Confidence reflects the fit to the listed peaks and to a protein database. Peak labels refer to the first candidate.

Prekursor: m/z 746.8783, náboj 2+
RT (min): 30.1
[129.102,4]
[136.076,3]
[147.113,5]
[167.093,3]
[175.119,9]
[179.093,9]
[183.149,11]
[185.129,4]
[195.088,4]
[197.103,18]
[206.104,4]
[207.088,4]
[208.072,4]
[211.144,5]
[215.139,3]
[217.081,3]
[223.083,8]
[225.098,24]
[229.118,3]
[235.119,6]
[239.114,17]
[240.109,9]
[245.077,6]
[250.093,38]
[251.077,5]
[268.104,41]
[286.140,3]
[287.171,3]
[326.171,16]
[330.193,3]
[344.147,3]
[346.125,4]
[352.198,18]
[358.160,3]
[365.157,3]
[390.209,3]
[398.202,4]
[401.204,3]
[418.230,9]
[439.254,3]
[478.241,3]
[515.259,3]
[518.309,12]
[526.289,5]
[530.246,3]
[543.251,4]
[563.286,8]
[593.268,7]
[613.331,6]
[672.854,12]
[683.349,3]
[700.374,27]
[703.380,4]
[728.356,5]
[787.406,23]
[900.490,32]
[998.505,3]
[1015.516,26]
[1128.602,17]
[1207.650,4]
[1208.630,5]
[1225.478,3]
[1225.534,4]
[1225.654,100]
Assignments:
ion	m/z
y1+	175.119
y3+	390.209
y6+	700.374
y7+	787.406
y8+	900.490
y9+	1015.516
y10+	1128.602
y11+	1225.654
y11++	613.331
b2+	268.104
b3+	365.157
b4+	478.241
b5+	593.268
y6-NH3+	683.349
y11-H2O+	1207.650
y11-NH3+	1208.630
y12-H2O++	672.854
b2-H2O+	250.093
a2+	240.109
internal PL-CO	183.149
internal PL	211.144
internal LD	229.118
internal HP	235.119
internal PLD	326.171
internal SPNV	398.202
internal PLDL	439.254
internal PLDLS	526.289
Suggested sequence: [Carbamyl]-SHPLDLSPNVQSR
ID confidence: confident
Next best: n/a
Mods: carbamylation on the N-terminus | Elemental formula: C62H101N21O22 | Monoisotopic mass: 1491.7430 Da | Backbone bonds with an ion: 8 of 12 | Source protein: Arf-GAP with SH3 domain, ANK repeat and PH domain-containing protein 1 (ASAP1, Q9ULH1) | Organism: Homo sapiens | Neutral mass: 1491.742 Da

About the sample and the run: The sample derives from Homo sapiens. Recorded for this sample: clinical group: histologically normal; time: adult; material: monocytes; extract: basic reversed-phase peptide fractionation; method: basic reversed-phase fractionation, LTQ Orbitrap Elite; fraction: 10. The digesting enzyme was trypsin. Ion dissociation was performed by HCD.